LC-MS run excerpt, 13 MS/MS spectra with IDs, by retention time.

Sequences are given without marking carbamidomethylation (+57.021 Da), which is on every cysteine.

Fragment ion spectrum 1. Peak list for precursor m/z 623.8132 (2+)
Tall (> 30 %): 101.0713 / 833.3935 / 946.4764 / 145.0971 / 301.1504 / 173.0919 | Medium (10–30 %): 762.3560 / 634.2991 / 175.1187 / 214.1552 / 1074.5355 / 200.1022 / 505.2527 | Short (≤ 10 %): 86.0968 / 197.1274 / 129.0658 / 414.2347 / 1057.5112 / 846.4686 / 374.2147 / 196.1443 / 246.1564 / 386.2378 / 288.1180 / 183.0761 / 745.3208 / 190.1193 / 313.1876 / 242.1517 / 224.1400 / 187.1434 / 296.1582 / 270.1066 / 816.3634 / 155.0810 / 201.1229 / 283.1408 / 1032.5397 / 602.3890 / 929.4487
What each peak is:
| m/z | ion |
|---|---|
| 175.1187 | y1 +R |
| 246.1564 | y2 +A |
| 374.2147 | y3 +Q |
| 505.2527 | y4 +M |
| 634.2991 | y5 +E |
| 762.3560 | y6 +Q |
| 833.3935 | y7 +A |
| 946.4764 | y8 +I |
| 1074.5355 | y9 +Q |
| 173.0919 | b2 +TA |
| 301.1504 | b3 +Q |
| 414.2347 | b4 +I |
| 816.3634 | y7-17 |
| 929.4487 | y8-17 |
| 1057.5112 | y9-17 |
| 155.0810 | b2-18 |
| 283.1408 | b3-18 |
| 145.0971 | a2 |
| 386.2378 | a4 |
| 200.1022 | internal-AQ |
| 214.1552 | internal-QI-28 |
| 242.1517 | internal-QI |
| 313.1876 | internal-AQI |
| 86.0968 | L/I immonium |
| 101.0713 | Q immonium |
Sequences that fit: {"TAQIAQEMQAR": "99%"}
Chemical formula: C50H87N17O18S; Calculated monoisotopic mass: 1245.6136 Da; Intensity explained: 90%; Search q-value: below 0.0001

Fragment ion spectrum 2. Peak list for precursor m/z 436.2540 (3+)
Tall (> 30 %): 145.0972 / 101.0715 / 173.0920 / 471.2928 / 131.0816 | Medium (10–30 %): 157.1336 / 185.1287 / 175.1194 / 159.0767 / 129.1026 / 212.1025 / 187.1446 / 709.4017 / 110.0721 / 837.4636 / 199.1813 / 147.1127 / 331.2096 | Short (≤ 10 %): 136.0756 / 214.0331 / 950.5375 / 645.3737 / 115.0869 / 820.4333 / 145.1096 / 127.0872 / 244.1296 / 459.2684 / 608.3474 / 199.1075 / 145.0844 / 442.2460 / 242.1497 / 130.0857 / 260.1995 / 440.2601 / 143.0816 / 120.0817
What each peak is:
| m/z | ion |
|---|---|
| 147.1127 | y1 +K |
| 260.1995 | y2 +L |
| 471.2928 | y4 +PN |
| 608.3474 | y5 +H |
| 709.4017 | y6 +T |
| 837.4636 | y7 +Q |
| 950.5375 | y8 +L |
| 173.0920 | b2 +TA |
| 244.1296 | b3 +A |
| 129.1026 | y1-18 |
| 130.0857 | y1-17 |
| 820.4333 | y7-17 |
| 145.0972 | a2 |
| 115.0869 | internal-AA-28 |
| 143.0816 | internal-AA |
| 157.1336 | internal-AL-28 |
| 185.1287 | internal-AL |
| 212.1025 | internal-PN |
| 242.1497 | internal-LQ |
| 101.0715 | Q immonium |
| 110.0721 | H immonium |
Sequences that fit: {"TAALLQTHPNLK": "99%"}
Chemical formula: C58H99N17O17; Calculated monoisotopic mass: 1305.7405 Da; Intensity explained: 71%; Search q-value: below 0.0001

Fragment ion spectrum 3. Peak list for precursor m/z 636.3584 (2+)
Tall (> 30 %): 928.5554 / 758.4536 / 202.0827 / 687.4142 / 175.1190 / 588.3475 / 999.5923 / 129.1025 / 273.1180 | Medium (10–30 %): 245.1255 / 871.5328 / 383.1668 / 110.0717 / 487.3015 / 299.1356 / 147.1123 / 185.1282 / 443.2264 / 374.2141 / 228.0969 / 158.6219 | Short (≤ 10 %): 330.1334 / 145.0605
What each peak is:
| m/z | ion |
|---|---|
| 175.1190 | y1 +R |
| 374.2141 | y3 +AQ |
| 487.3015 | y4 +I |
| 588.3475 | y5 +T |
| 687.4142 | y6 +V |
| 758.4536 | y7 +A |
| 871.5328 | y8 +L |
| 928.5554 | y9 +G |
| 999.5923 | y10 +A |
| 145.0605 | b2 +SG |
| 202.0827 | b3 +G |
| 273.1180 | b4 +A |
| 383.1668 | b6-18 |
| 245.1255 | a4 |
| 185.1282 | internal-LA |
Sequences that fit: {"SGGAAGLAVTIAQR": "99%"}
Chemical formula: C53H94N18O18; Calculated monoisotopic mass: 1270.6993 Da; Intensity explained: 83%; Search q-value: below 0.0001

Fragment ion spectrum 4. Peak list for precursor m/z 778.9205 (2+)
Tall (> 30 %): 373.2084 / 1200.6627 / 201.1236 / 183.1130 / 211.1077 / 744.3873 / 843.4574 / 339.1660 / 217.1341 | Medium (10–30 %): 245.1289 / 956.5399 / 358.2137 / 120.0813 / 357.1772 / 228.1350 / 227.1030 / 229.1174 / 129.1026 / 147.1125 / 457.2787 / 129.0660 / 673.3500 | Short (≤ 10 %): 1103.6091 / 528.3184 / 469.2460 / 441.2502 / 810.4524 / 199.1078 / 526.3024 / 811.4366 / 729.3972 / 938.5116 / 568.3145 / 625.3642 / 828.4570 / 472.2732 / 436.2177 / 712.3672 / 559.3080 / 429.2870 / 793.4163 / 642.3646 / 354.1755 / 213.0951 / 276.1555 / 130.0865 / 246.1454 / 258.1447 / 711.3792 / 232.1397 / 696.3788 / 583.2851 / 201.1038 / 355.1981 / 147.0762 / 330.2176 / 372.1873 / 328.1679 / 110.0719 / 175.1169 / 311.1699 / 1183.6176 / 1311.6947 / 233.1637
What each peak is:
| m/z | ion |
|---|---|
| 147.1125 | y1 +K |
| 276.1555 | y2 +E |
| 373.2084 | y3 +P |
| 472.2732 | y4 +V |
| 559.3080 | y5 +S |
| 673.3500 | y6 +N |
| 744.3873 | y7 +A |
| 843.4574 | y8 +V |
| 956.5399 | y9 +L |
| 1103.6091 | y10 +F |
| 1200.6627 | y11 +P |
| 229.1174 | b2 +EV |
| 357.1772 | b3 +Q |
| 129.1026 | y1-18 |
| 130.0865 | y1-17 |
| 258.1447 | y2-18 |
| 355.1981 | y3-18 |
| 1311.6947 | y12-17 |
| 211.1077 | b2-18 |
| 339.1660 | b3-18 |
| 436.2177 | b4-18 |
| 583.2851 | b5-18 |
| 201.1236 | a2 |
| 199.1078 | internal-PE-28 |
| 217.1341 | internal-PF-28 |
| 227.1030 | internal-PE |
| 228.1350 | internal-VQ |
| 245.1289 | internal-PF |
| 358.2137 | internal-PFL |
| 372.1873 | internal-VANS |
| 457.2787 | internal-PFLV |
| 528.3184 | internal-PFLVA |
| 642.3646 | internal-PFLVAN |
| 120.0813 | F immonium |
Sequences that fit: {"EVQPFLVANSVPEK": "99%"}
Chemical formula: C71H113N17O22; Calculated monoisotopic mass: 1555.8246 Da; Intensity explained: 79%; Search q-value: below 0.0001

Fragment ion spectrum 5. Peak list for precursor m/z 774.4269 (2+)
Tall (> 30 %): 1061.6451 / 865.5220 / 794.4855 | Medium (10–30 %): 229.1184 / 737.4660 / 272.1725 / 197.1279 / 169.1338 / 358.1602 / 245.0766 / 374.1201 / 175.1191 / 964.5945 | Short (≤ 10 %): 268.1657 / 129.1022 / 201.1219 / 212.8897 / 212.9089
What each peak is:
| m/z | ion |
|---|---|
| 175.1191 | y1 +R |
| 272.1725 | y2 +P |
| 737.4660 | y7 |
| 794.4855 | y8 +G |
| 865.5220 | y9 +A |
| 964.5945 | y10 +V |
| 1061.6451 | y11 +P |
| 229.1184 | b2 +ID |
| 358.1602 | b3 +E |
| 201.1219 | a2 |
| 169.1338 | internal-PV-28 |
| 197.1279 | internal-PV |
| 245.0766 | internal-DE |
| 268.1657 | internal-PVA |
| 374.1201 | internal-DEE |
Sequences that fit: {"IDEEPVAGPAALIPR": "99%"}
Chemical formula: C69H114N18O22; Calculated monoisotopic mass: 1546.8355 Da; Intensity explained: 95%; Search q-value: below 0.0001

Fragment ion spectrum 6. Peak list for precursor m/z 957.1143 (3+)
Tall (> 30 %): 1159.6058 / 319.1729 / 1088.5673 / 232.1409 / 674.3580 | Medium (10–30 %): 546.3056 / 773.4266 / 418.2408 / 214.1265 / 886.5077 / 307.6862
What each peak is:
| m/z | ion |
|---|---|
| 232.1409 | y2 +GR |
| 319.1729 | y3 +S |
| 418.2408 | y4 +V |
| 546.3056 | y5 +Q |
| 674.3580 | y6 +Q |
| 773.4266 | y7 +V |
| 886.5077 | y8 +L |
| 1088.5673 | y10 +SD |
| 1159.6058 | y11 +A |
Sequences that fit: {"SVSDELGSM[Oxidation]ATNSDGSGVASDLVQQVSGR": "90%"}
Chemical formula: C113H189N35O50S; Calculated monoisotopic mass: 2868.3043 Da; Intensity explained: 93%; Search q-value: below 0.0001

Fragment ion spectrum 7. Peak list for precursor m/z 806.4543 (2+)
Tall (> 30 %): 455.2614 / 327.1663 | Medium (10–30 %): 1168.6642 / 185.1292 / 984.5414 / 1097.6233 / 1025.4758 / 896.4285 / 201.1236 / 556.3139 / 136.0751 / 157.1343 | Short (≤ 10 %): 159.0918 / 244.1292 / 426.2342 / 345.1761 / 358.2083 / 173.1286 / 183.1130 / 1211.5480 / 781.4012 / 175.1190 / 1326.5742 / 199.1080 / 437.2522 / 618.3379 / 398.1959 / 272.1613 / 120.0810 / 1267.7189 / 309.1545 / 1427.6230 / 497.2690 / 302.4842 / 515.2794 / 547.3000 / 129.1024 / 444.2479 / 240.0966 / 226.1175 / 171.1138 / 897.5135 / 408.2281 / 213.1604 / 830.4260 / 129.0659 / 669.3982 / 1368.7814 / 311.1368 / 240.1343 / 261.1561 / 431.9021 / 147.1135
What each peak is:
| m/z | ion |
|---|---|
| 147.1135 | y1 +K |
| 261.1561 | y2 +N |
| 358.2083 | y3 +P |
| 455.2614 | y4 +P |
| 556.3139 | y5 +T |
| 669.3982 | y6 +L |
| 897.5135 | y8 +DI |
| 984.5414 | y9 +S |
| 1097.6233 | y10 +L |
| 1168.6642 | y11 +A |
| 1267.7189 | y12 +V |
| 1368.7814 | y13 +T |
| 244.1292 | b3 +SGV |
| 345.1761 | b4 +T |
| 444.2479 | b5 +V |
| 515.2794 | b6 +A |
| 830.4260 | b9 +LSD |
| 129.1024 | y1-18 |
| 437.2522 | y4-18 |
| 226.1175 | b3-18 |
| 327.1663 | b4-18 |
| 426.2342 | b5-18 |
| 497.2690 | b6-18 |
| 171.1138 | internal-VA |
| 173.1286 | internal-VT-28 |
| 183.1130 | internal-VT-18 |
| 199.1080 | internal-TP |
| 201.1236 | internal-VT |
| 272.1613 | internal-TVA |
| 309.1545 | internal-PPN |
Sequences that fit: {"SGVTVALSDILTPPNK": "99%"}
Chemical formula: C71H122N18O24; Calculated monoisotopic mass: 1610.8879 Da; Intensity explained: 70%; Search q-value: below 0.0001
Likely co-fragmented peptide: LATDWEDYALQMR (2+, m/z 806.38): y1 175.1190, b2 185.1292, y4 547.3000, y5 618.3379, y6 781.4012, y7 896.4285, y8 1025.4758, y9 1211.5480, y10 1326.5742, y11 1427.6230

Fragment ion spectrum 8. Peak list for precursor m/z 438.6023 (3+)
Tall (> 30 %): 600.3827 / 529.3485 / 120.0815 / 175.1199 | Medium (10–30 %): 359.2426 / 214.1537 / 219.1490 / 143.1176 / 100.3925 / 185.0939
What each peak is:
| m/z | ion |
|---|---|
| 175.1199 | y1 +R |
| 359.2426 | y3 +AL |
| 529.3485 | y5 +GL |
| 600.3827 | y6 +A |
| 219.1490 | a2 |
| 185.0939 | internal-PS |
| 120.0815 | F immonium |
Sequences that fit: {"FVAPSIVAGLALR": "90%"}
Chemical formula: C62H104N16O15; Calculated monoisotopic mass: 1312.7867 Da; Intensity explained: 88%; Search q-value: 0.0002

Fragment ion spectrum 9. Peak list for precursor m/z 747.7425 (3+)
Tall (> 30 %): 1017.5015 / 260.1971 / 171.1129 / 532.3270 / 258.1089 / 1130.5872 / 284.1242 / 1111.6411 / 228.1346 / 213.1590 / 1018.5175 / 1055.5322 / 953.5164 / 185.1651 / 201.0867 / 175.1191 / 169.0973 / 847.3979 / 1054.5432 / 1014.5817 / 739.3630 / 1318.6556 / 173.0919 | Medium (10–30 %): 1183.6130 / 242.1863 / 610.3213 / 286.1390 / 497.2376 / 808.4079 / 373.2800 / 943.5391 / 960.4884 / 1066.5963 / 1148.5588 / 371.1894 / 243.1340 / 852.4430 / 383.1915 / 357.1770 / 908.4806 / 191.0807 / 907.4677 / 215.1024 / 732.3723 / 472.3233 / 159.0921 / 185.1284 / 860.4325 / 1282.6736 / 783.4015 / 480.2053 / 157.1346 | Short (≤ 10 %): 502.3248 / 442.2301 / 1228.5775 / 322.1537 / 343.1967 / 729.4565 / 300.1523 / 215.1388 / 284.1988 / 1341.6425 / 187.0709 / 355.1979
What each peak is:
| m/z | ion |
|---|---|
| 260.1971 | y2 +KL |
| 373.2800 | y3 +I |
| 502.3248 | y4 +E |
| 729.4565 | y6 +NI |
| 943.5391 | y8 +DV |
| 1014.5817 | y9 +A |
| 1111.6411 | y10 +P |
| 171.1129 | b2 +AV |
| 286.1390 | b3 +D |
| 1017.5015 | b9 |
| 1130.5872 | b10 +L |
| 242.1863 | y2-18 |
| 284.1242 | internal-PAD |
| 357.1770 | internal-NIE |
| 383.1915 | internal-PADV |
| 442.2301 | internal-DVNI |
| 497.2376 | internal-PADVN |
| 610.3213 | internal-PADVNI |
Sequences that fit: {"AVDSLM[Oxidation]RLDLPADVNIEIKL": "99%"}
Chemical formula: C98H169N25O32S; Calculated monoisotopic mass: 2240.2086 Da; Intensity explained: 39%; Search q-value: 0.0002

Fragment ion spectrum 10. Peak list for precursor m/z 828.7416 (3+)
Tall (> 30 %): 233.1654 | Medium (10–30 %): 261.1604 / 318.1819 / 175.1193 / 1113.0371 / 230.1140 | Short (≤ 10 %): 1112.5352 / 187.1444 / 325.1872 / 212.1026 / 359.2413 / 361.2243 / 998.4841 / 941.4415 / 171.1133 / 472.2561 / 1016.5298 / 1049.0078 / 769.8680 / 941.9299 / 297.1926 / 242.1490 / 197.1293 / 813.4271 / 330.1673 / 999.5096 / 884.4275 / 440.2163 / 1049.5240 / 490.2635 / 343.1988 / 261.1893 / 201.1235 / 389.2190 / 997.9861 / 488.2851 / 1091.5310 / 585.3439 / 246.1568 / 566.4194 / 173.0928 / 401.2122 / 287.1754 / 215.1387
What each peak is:
| m/z | ion |
|---|---|
| 175.1193 | y1 +R |
| 246.1568 | y2 +A |
| 359.2413 | y3 +L |
| 488.2851 | y4 +E |
| 1016.5298 | y8 |
| 769.8680 | y12^2 |
| 941.4415 | y15^2 +DLD |
| 997.9861 | y16^2 +I |
| 1112.5352 | y19^2 +GAT |
| 261.1604 | b2 +FL |
| 318.1819 | b3 +G |
| 389.2190 | b4 +A |
| 490.2635 | b5 +T |
| 813.4271 | y7-17 |
| 999.5096 | y8-17 |
| 472.2561 | b5-18 |
| 585.3439 | b6-18 |
| 233.1654 | a2 |
| 361.2243 | a4 |
| 171.1133 | internal-LG |
| 173.0928 | internal-AT |
| 187.1444 | internal-TI-28 |
| 197.1293 | internal-TI-18 |
| 212.1026 | internal-GAT-18 |
| 215.1387 | internal-TI |
| 230.1140 | internal-GAT |
| 242.1490 | internal-LGA |
| 330.1673 | internal-TID |
| 343.1988 | internal-LGAT |
| 1113.0371 | y19^2 iso1 |
Sequences that fit: {"FLGATIDLDETYEWGREELAR": "99%"}
Chemical formula: C111H166N28O37; Calculated monoisotopic mass: 2483.1969 Da; Intensity explained: 87%; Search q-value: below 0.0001

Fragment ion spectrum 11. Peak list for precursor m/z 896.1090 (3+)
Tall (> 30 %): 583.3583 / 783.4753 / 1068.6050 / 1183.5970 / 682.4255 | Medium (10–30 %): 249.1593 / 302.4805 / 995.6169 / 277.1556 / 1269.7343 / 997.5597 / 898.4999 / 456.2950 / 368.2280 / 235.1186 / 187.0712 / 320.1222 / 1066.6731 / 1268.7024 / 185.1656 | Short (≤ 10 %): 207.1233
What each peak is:
| m/z | ion |
|---|---|
| 583.3583 | y5 |
| 682.4255 | y6 +V |
| 783.4753 | y7 +T |
| 1066.6731 | y10 +AVI |
| 277.1556 | b2 +YL |
| 368.2280 | y3-17 |
| 249.1593 | a2 |
| 187.0712 | internal-EG |
Sequences that fit: {"YLASSDYGDTEGFDVAVITVPTPLR": "90%"}
Chemical formula: C121H184N28O41; Calculated monoisotopic mass: 2685.3174 Da; Intensity explained: 56%; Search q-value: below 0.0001

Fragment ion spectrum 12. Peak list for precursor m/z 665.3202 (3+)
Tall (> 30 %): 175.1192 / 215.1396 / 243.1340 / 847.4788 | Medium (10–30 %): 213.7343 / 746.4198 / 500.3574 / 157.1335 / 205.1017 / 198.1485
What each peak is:
| m/z | ion |
|---|---|
| 175.1192 | y1 +R |
| 500.3574 | y4 +LLV |
| 746.4198 | y6 +MD |
| 847.4788 | y7 +T |
| 243.1340 | b2 +LE |
| 215.1396 | a2 |
Sequences that fit: {"LEITDDMDDVTMDLLVR": "90%"}
Chemical formula: C83H140N20O32S2; Calculated monoisotopic mass: 1992.9384 Da; Intensity explained: 73%; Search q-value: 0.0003

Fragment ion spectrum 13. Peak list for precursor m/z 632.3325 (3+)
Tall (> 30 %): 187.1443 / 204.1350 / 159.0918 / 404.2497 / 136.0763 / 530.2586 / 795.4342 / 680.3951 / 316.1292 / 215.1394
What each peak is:
| m/z | ion |
|---|---|
| 204.1350 | y2 +GK |
| 404.2497 | y4 +TV |
| 680.3951 | y6 +YI |
| 795.4342 | y7 +D |
| 215.1394 | b2 +TL |
| 530.2586 | b4 +WE |
| 187.1443 | a2 |
| 316.1292 | internal-WE |
| 136.0763 | Y immonium |
| 159.0918 | W immonium |
Sequences that fit: {"TLWEVVSDGLDYITVGK": "90%"}
Chemical formula: C87H135N19O28; Calculated monoisotopic mass: 1893.9724 Da; Intensity explained: 100%; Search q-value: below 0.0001

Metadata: organism=Microbacterium sp. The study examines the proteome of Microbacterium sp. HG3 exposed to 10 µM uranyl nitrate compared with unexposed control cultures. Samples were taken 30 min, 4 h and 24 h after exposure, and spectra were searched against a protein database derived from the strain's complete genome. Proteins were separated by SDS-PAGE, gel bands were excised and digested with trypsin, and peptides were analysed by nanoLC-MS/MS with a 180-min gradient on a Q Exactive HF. The sample: strain: HG3. Digestion enzyme: trypsin. Mass spectrometer: Q Exactive HF.